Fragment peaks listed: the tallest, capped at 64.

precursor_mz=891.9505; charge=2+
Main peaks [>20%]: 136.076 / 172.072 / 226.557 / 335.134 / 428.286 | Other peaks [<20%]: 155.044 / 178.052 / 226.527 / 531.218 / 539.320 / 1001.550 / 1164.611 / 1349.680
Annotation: 136.076 = Imm-Y, 155.044 = b2-NH3, 172.072 = b2, 335.134 = b3, 428.286 = y4, 531.218 = b5-NH3, 539.320 = y5-H2O, 1001.550 = y9, 1164.611 = y10, 1349.680 = y12
Top hit: GNYVNAYTTLEEPLAK - 90%
Mods: none; Formula: C80H123N19O27; Theoretical neutral mass: 1781.8836 Da; Precursor mass error: +1.6 ppm; Matched intensity: 60%; Backbone bonds with an ion: 6 of 15; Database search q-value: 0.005; From protein: Iron ABC transporter substrate-binding protein (CBS1_07580, A0ABX5QUD5); Precursor neutral mass: 1781.886 Da; Specificity: one end was not made by the enzyme; Order not shown by the fragments: G1-N2, N5-A6, T8-E12, P13-K16

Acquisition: Organism of origin: Fervidobacterium changbaicum. Sample details: strain: CBS-1; genome: CP026721. Enzyme: trypsin. Spectrometer: Orbitrap Exploris 480.